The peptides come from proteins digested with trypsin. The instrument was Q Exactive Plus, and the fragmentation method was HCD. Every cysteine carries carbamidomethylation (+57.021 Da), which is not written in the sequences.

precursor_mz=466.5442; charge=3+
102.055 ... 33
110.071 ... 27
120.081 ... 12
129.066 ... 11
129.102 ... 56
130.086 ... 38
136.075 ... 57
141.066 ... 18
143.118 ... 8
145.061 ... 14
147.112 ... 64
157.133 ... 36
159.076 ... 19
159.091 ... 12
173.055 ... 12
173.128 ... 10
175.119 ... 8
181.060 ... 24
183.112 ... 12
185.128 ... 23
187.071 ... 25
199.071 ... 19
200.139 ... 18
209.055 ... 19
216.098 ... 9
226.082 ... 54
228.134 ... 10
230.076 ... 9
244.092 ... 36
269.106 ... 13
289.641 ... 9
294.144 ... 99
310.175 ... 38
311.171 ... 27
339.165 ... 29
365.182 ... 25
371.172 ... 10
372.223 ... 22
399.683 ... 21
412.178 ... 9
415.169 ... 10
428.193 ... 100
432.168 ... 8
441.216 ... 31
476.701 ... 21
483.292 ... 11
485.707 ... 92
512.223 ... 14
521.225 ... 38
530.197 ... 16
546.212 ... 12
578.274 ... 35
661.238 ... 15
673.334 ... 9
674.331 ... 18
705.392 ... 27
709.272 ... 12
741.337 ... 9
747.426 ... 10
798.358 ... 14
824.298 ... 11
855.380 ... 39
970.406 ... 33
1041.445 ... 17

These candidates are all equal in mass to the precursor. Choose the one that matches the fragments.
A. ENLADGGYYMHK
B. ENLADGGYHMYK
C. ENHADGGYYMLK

B: ENLADGGYHMYK. In terms of matched b and y ions, the counts are 14 for A, 16 for B and 2 for C.

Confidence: 99%
Assignments: 428.193 y7++ | 485.707 y8++ | 147.112 y1+ | 136.075 Y immonium | 129.102 y1-H2O+ | 226.082 b2-H2O+ | 855.380 y7+ | 310.175 y2+ | 521.225 y9++ | 130.086 y1-NH3+ | 157.133 internal-LA-CO | 244.092 b2+ | 578.274 y4+ | 970.406 y8+ | 102.055 a1+ | 441.216 y3+ | 339.165 b3-H2O+ | 110.071 H immonium | 187.071 internal-AD | 185.128 internal-LA | 399.683 y6++ | 476.701 y8-H2O++ | 159.076 internal-AD-CO | 200.139 internal-NL-CO | 1041.445 y9+ | 145.061 internal-DG-CO | 798.358 y6+ | 512.223 y9-H2O++ | 269.106 internal-HM | 173.055 internal-DG | 371.172 y5++ | 415.169 internal-GGYH | 228.134 internal-NL | 230.076 internal-DGG | 741.337 y5+ | 289.641 y4++ | 216.098 a2+ | 432.168 internal-YHM